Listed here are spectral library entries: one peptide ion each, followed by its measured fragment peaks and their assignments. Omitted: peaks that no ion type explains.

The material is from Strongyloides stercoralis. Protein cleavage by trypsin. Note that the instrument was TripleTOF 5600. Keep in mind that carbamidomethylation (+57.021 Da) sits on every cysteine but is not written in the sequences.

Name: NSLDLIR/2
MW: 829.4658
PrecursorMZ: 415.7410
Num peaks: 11
173.128 7 internal-SL-CO
174.086 12 a2
175.118 12 y1
201.123 13 internal-SL
202.083 10 b2
288.203 15 y2
401.288 42 y3
516.312 100 y4
629.395 76 y5
716.440 39 y6
830.468 9 prec
Certainty: secure, 99%

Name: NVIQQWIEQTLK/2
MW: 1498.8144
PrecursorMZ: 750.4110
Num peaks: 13
159.091 22 W immonium
186.127 39 a2
214.123 94 b2
242.150 19 internal-IQ
327.197 19 b3
361.250 19 y3
489.308 21 y4
618.362 45 y5
731.417 31 y6
917.518 100 y7
1045.571 45 y8
1173.640 53 y9
1286.722 70 y10
Certainty: secure, 99%

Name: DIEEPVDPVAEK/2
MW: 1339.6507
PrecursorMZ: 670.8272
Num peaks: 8
201.124 60 a2
229.116 29 b2
347.189 12 y3
358.155 23 b3
487.201 18 b4
854.454 100 y8
983.496 24 y9
1112.536 28 y10
Certainty: probable, 90%

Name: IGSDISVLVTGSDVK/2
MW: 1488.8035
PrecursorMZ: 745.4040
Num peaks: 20
246.184 9 y2
355.165 7 b4-H2O
373.173 26 b4
448.245 6 y4
486.255 9 b5
505.266 16 y5
606.311 20 y6
654.355 9 b7-H2O
672.350 9 b7
705.380 45 y7
736.394 6 prec-H2O 2+
767.433 6 b8-H2O
785.450 11 b8
818.458 48 y8
917.524 29 y9
1004.562 100 y10
1117.649 6 y11
1232.667 7 y12
1319.695 6 y13
1376.727 8 y14
Certainty: probable, 90%

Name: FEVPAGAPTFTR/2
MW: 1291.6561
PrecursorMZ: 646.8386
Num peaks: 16
120.080 3 F immonium
141.101 1 internal-PA-CO
169.097 1 internal-PA
226.118 3 internal-PAG
249.124 11 a2
277.119 26 b2
297.156 3 internal-PAGA
376.188 5 b3
621.336 12 y5
692.371 2 y6
749.395 14 y7
820.432 13 y8
900.456 1 y9-NH3
917.484 100 y9
1016.549 3 y10
1292.666 2 prec
Certainty: secure, 99%